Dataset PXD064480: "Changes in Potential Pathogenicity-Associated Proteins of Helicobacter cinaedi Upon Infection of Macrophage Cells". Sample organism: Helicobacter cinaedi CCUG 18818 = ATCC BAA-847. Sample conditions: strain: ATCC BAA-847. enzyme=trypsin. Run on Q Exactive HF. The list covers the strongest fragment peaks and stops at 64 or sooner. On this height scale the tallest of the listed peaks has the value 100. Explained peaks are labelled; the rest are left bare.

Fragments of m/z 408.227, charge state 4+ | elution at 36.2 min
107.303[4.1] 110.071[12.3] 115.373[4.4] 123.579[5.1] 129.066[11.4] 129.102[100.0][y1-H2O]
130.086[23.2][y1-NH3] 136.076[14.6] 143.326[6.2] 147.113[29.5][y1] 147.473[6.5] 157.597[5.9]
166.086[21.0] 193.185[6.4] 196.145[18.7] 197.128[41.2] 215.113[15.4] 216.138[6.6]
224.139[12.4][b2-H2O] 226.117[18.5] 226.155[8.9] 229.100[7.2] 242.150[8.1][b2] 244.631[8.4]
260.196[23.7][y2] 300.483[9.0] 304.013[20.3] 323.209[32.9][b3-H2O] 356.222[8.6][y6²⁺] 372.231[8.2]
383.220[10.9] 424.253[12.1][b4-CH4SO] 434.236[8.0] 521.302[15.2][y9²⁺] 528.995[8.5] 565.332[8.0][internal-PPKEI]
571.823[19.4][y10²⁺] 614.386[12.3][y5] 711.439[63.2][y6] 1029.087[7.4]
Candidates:
1. QIVM[Oxidation]TSDKPPKEIK	99%
Molecular formula: C71H124N18O23S
Calculated monoisotopic mass: 1628.8807 Da
Share of listed intensity explained: 56%
Bonds covered: 7 of 13
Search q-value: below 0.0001
Protein: Chromosomal replication initiator protein DnaA (dnaA, A0ABN0B9I6)
Protein positions: 234-247
Observed mass: 1628.879 Da
Order not shown by the fragments: Q1-I2, V3-M4, S6-K8, P10-E12